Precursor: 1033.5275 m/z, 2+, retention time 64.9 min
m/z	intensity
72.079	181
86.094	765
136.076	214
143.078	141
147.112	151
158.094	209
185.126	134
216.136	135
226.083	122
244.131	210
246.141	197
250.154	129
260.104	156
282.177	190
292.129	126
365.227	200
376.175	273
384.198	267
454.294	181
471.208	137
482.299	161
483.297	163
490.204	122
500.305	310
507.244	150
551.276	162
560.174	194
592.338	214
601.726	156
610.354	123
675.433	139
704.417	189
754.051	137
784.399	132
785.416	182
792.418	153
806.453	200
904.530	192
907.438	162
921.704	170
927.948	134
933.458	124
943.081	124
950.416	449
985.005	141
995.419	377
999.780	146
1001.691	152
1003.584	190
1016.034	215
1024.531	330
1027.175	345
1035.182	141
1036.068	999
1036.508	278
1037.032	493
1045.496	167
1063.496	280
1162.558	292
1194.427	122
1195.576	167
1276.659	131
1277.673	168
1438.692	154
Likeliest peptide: VLSTVQYLVLDEADEMLK [fairly confident]
Formula: C92H152N20O31S
Theoretical neutral mass: 2065.0653 Da
Backbone bonds with an ion: 6 of 17
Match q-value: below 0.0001
Species: Pseudomonas putida
Neutral mass: 2065.040 Da
Annotation: 86.094 imm(L/I), 950.416 y8, 1024.531 parent-H2O++, 500.305 b5, 1162.558 y10, 1063.496 y9, 136.076 imm(Y), 904.530 b8, 282.177 b3-H2O, 1003.584 b9, 72.079 imm(V), 1045.496 y9-H2O, 482.299 b5-H2O, 1438.692 y12, 147.112 y1, 610.354 b6-H2O

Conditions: Sampled organism(s): Pseudomonas putida KT2440. The sample: strain: KT2440; material: cell pellet; time: 10 hours. Digested with trypsin. The measurements were made on 6550 iFunnel Q-TOF LC/MS.